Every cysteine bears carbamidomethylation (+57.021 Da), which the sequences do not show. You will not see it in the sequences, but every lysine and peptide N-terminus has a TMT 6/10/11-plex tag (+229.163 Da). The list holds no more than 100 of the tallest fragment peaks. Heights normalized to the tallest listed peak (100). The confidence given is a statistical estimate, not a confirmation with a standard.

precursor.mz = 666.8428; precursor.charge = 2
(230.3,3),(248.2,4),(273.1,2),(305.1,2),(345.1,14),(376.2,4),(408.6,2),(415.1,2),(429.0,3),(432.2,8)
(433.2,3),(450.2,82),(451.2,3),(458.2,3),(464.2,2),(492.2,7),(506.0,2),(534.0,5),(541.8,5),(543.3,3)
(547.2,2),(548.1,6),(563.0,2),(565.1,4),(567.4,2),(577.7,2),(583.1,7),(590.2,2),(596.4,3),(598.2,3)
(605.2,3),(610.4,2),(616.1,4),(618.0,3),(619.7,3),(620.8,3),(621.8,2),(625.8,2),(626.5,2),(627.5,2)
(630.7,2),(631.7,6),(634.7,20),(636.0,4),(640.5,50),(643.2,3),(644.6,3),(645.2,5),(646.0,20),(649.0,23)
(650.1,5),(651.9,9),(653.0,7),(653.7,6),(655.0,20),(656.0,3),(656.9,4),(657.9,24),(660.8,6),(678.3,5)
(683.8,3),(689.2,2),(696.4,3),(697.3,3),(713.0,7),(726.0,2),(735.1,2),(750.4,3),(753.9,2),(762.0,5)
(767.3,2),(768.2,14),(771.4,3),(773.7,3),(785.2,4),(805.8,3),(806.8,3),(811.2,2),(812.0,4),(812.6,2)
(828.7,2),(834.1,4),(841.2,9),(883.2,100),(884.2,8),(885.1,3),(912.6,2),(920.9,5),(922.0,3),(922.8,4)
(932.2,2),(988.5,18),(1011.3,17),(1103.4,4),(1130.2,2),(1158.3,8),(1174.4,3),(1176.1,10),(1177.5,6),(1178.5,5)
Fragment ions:
450.2: y3 +QFR
565.1: y4 +D
678.3: y5 +L
841.2: y6 +Y
988.5: y7 +F
345.1: b1 +D
492.2: b2 +F
655.0: b3 +Y
768.2: b4 +L
883.2: b5 +D
1011.3: b6 +Q
1158.3: b7 +F
432.2: y3-H2O
657.9: parent-H2O++
433.2: y3-H2O M+1
451.2: y3 M+1
656.0: b3 M+1
884.2: b5 M+1
Top hit: DFYLDQFR
Match probability: 99%
Modifications: only the fixed ones | Chemical formula: C60[13C]4H90N13[15N]O17 | Precursor mass error: -0.2 ppm | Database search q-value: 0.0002 | Species: Mus musculus

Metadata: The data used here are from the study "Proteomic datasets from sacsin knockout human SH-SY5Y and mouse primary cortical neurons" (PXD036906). Organism(s): Mus musculus. Enzyme: trypsin. How were the ions fragmented? By CID. Fragment masses are of low resolution, good to about 0.5 m/z.